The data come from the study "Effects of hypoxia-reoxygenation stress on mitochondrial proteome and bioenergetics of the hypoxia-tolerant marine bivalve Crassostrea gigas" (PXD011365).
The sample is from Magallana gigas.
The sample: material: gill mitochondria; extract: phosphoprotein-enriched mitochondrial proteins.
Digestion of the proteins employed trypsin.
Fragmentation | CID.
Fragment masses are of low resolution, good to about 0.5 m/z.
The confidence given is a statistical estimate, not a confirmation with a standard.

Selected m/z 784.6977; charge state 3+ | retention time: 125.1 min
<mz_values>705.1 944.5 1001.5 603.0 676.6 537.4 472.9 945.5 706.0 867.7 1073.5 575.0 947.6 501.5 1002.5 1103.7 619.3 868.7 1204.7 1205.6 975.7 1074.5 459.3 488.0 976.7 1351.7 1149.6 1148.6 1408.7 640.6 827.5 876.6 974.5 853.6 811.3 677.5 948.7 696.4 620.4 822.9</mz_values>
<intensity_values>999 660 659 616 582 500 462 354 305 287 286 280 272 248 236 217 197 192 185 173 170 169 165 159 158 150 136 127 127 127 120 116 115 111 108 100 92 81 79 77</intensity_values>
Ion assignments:
  459.3 y5
  472.9 y9^2+
  488.0 b8^2+
  501.5 y10^2+
  537.4 b9^2+
  575.0 y11^2+
  603.0 b10^2+
  619.3 y6
  620.4 y6 M+1
  640.6 y12^2+
  676.6 b11^2+
  705.1 b12^2+
  811.3 b14^2+
  827.5 b7
  867.7 b15^2+
  944.5 y9
  945.5 y9 M+1
  947.6 b16^2+
  974.5 b8
  1001.5 y10
  1002.5 y10 M+1
  1073.5 b9
  1074.5 b9 M+1
  1103.7 b20^2+
  1148.6 y11
  1204.7 b10
  1205.6 b10 M+1
  1351.7 b11
  1408.7 b12
First choice: LH[Carbamidomethyl]GDSPYFVMFGPDIC[Carbamidomethyl]GPGTK
Probability: 30%
Not ruled out: [Carbamidomethyl]-LHGDSPYFVMFGPDIC[Carbamidomethyl]GPGTK, probability 20%; LHGD[Carbamidomethyl]SPYFVMFGPDIC[Carbamidomethyl]GPGTK, probability 10%
The peaks do not settle the modification site.